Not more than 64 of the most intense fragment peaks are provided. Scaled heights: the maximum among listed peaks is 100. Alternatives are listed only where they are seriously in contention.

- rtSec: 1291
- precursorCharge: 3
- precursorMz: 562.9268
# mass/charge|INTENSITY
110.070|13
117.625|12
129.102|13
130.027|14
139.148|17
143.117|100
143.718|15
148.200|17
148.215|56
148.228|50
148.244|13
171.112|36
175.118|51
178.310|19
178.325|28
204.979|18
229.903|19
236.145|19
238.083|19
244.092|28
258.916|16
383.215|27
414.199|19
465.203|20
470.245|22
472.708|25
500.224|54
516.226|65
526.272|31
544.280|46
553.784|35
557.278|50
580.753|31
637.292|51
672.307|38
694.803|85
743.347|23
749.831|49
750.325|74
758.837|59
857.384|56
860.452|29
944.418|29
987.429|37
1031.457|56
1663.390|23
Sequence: AVQDLESSNADSSAHR
Match probability: 0.99
Competing matches: none
Mods: none
Precursor error: -1.1 ppm
Neutral mass: 1685.759 Da
Fragment ions: 175.12 y(1) | 383.22 y(3) | 470.25 y(4) | 557.28 y(5) | 672.31 y(6) | 857.38 y(8) | 472.71 y(9)++ | 1031.46 y(10) | 516.23 y(10)++ | 580.75 y(11)++ | 637.29 y(12)++ | 694.80 y(13)++ | 758.84 y(14)++ | 171.11 b(2) | 414.20 b(4) | 743.35 b(7) | 944.42 b(9) | 749.83 y(14)-H2O++ | 750.33 y(14)-NH3++ | 143.12 a(2) | 244.09 int(QD) | 110.07 imm. H

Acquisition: Species listed for the study: Yarrowia lipolytica and Rhodotorula toruloides. Sample details: strain: IFO0880; material: cells; method: label-free data-dependent acquisition, Orbitrap Fusion Lumos. Protein digestion was performed with trypsin. The spectra were recorded with HCD fragmentation.